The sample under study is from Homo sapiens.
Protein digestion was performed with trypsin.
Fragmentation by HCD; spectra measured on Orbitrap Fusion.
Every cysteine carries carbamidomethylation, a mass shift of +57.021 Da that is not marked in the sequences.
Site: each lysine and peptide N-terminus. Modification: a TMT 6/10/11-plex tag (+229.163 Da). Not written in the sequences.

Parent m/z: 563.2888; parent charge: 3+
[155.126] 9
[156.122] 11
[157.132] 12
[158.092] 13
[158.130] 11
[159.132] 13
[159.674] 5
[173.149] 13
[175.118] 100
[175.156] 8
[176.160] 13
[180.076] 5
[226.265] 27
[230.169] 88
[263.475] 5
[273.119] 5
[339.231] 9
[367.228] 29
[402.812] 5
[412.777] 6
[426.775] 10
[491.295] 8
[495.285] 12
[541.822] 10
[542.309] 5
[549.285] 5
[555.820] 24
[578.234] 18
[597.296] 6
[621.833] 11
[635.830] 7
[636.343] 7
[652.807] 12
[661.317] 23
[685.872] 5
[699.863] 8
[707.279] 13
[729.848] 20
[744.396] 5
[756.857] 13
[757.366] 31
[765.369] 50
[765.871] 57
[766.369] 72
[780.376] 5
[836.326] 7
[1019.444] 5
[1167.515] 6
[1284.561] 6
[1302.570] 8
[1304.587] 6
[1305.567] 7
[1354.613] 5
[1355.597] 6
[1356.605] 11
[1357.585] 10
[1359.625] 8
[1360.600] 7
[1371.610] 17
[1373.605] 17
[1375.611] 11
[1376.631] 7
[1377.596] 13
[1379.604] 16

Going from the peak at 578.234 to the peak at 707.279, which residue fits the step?
With a residue mass of 129.043, glutamate (E) matches the gap of 129.045.

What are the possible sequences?
HQKEECQDR (prob. 99%)

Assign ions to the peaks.
158.092: y1-NH3
175.118: y1
230.169: intact tag
273.119: y2-NH3
339.231: a1
367.228: b1
426.775: b3(2+)
491.295: b4(2+)
495.285: b2
555.820: b5(2+)
578.234: y4
597.296: y7(2+)
635.830: b6(2+)
652.807: y8-NH3(2+)
661.317: y8(2+)
699.863: b7(2+)
707.279: y5
757.366: b8(2+)
836.326: y6
1304.587: y8-NH3